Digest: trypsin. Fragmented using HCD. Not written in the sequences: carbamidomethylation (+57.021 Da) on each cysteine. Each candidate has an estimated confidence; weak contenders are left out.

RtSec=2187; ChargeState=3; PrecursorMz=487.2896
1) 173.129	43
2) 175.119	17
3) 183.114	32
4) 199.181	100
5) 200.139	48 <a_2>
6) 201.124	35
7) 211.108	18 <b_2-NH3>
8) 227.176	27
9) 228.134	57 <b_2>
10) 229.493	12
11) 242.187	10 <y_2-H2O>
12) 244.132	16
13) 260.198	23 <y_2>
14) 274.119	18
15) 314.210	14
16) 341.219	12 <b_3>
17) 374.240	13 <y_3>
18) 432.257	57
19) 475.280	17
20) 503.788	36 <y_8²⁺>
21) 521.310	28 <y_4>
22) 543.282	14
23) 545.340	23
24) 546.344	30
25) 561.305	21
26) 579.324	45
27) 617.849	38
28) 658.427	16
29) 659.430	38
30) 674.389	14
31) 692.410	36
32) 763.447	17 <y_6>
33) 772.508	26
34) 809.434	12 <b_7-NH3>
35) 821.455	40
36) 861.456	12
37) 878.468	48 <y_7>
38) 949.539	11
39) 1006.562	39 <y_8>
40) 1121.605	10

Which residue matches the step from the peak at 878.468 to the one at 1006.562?
The step is 128.094; lysine (K) has residue mass 128.095 and matches it.

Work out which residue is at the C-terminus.
The residue is lysine (K).

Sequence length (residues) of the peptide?
Residue count: 12.

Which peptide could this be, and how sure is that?
LNLLKDELFNLK (99%)
Probably co-isolated: LIIGDKEIFGISR (3+, m/z 487.62): y_1 175.119, b_2 227.176, y_4 432.257, y_5 579.324, y_6 692.410, y_7 821.455, y_10 1121.605